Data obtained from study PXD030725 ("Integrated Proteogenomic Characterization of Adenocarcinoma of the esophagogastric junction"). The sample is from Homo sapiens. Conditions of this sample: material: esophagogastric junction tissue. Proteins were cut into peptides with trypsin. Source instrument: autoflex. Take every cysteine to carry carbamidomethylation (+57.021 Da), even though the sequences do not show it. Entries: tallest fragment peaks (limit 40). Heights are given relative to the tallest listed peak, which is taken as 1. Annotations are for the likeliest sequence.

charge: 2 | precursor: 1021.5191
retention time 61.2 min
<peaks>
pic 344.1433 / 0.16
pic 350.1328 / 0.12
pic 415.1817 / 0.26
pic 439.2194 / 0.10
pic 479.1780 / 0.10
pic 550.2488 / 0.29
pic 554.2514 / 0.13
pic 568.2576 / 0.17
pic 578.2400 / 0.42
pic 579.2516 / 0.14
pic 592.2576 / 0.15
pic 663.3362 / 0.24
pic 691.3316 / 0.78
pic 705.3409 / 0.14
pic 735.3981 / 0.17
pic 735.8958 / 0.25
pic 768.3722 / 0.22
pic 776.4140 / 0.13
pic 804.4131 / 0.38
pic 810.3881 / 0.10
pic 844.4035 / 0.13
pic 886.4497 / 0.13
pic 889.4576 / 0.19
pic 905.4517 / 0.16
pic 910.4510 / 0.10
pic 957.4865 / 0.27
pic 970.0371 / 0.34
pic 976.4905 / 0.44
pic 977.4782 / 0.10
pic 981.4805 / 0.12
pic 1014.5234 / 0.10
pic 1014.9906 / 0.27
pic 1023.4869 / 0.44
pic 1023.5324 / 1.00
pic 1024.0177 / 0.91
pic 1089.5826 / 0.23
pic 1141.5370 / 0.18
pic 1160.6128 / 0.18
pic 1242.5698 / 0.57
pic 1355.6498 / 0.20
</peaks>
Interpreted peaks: y3 +YEK (439.22) | y4 +E (568.26) | y6 +SL (768.37) | y8 +NV (981.48) | b3 +VED (344.14) | b4 +A (415.18) | y4-H2O (550.25) | y5-H2O (663.34)
Peptide: VEDAFILICNVSLEYEK
Reliability: good, 90%
Elemental formula: C92H144N20O30S
Bonds covered: 6 of 16
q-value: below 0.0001
Residues whose order the peaks leave open: V1-D3, F5-C9, N10-V11, S12-L13, Y15-K17